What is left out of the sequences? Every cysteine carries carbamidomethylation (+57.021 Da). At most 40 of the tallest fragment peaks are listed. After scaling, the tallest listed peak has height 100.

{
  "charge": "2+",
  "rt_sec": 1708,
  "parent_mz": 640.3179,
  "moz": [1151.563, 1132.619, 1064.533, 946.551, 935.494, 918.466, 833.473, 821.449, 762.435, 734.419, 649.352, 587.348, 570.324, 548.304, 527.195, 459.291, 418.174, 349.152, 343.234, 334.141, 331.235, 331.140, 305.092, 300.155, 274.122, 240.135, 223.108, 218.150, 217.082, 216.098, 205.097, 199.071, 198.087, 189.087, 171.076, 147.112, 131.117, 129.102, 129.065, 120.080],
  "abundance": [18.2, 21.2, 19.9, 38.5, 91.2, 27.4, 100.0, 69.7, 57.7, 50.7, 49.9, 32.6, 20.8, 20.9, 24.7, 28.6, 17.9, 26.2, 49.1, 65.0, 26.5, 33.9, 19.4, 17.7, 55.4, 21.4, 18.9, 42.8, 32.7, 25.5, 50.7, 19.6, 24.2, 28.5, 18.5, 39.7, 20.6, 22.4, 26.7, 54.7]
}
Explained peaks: 935.494 = y8; 821.449 = y7; 120.080 = immonium F; 734.419 = y6; 218.150 = y2; 147.112 = y1; 331.140 = int(NSF-H2O); 217.082 = int(SE); 587.348 = y5; 459.291 = y4; 189.087 = int(SE-CO); 918.466 = y8-NH3; 129.065 = b2; 331.235 = y3; 349.152 = int(NSF); 216.098 = b3; 198.087 = b3-H2O; 129.102 = y1-H2O; 570.324 = y5-NH3; 1064.533 = y9; 199.071 = int(SE-H2O); 1151.563 = y10
Ranking:
#1 GASENSFQQLAK (99%)
Chemical formula: C54H86N16O20
Monoisotopic mass: 1278.6204 Da
Precursor mass error: +0.6 ppm
Matched intensity: 53%
Bonds covered: 10 of 11
Protein match: GTP-binding protein (Ifi47, Q61635)
Position in protein: 11-22
Protein's organism: Mus musculus
Observed mass: 1278.621 Da
Stretches of unproven order: G1-A2

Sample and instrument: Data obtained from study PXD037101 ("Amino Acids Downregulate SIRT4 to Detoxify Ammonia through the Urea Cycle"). The analysed material came from Mus musculus. The sample: material: liver; extract: carbamyl-lysine peptide immunoenrichment. Proteolytic enzyme: trypsin. MS2 spectra: HCD, acquired on Orbitrap Fusion Lumos.